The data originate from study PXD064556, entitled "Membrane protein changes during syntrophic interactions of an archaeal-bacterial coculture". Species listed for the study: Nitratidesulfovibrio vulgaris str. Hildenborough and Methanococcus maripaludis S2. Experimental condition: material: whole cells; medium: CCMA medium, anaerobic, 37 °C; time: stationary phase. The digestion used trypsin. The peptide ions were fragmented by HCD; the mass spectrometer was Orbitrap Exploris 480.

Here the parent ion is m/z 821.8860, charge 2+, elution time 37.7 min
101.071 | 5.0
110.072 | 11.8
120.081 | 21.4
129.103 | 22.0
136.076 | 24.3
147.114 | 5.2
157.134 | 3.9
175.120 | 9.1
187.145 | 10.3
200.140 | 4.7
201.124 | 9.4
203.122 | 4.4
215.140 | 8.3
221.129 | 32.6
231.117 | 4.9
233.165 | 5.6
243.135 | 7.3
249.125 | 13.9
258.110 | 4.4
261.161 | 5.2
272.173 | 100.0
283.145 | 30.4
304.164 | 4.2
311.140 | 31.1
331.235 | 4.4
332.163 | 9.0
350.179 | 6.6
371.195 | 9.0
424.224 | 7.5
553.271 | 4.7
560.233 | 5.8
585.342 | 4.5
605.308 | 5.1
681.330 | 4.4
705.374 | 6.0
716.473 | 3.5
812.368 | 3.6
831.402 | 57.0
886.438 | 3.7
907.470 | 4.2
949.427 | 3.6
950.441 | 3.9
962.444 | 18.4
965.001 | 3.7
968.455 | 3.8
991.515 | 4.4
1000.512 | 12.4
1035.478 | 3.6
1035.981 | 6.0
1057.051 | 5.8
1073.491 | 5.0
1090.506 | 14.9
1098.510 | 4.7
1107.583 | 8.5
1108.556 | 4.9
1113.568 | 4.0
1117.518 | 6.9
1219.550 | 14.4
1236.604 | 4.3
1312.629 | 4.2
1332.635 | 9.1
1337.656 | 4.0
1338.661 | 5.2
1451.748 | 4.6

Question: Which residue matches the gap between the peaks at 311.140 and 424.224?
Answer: The peaks are 113.084 apart, matching leucine or isoleucine (L/I) with residue mass 113.084.

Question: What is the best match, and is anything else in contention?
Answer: YFLEQMPEAFDPR
Match probability: 0.99

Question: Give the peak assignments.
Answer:
y1 +R 175.12
y2 +P 272.17
y5 +AFD 605.31
y7 +PE 831.40
y8 +M 962.44
y9 +Q 1090.51
y10 +E 1219.55
y11 +L 1332.64
b2 +YF 311.14
b3 +L 424.22
b4 +E 553.27
b5 +Q 681.33
b6 +M 812.37
a2 283.15
internal LE-CO 215.14
internal FL-CO 233.17
internal LE 243.14
internal EQ 258.11
internal FL 261.16
internal LEQ 371.20
imm Q 101.07
imm F 120.08
imm Y 136.08

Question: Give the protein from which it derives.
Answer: GAK system CofD-like protein (DVU_1087, Q72D43, Nitratidesulfovibrio vulgaris), residues 140 to 152.

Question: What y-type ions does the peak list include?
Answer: y1, y2, y5, y7, y8, y9, y10 and y11.

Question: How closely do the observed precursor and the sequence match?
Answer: m/z (calc) = 821.8821; error = +4.7 ppm.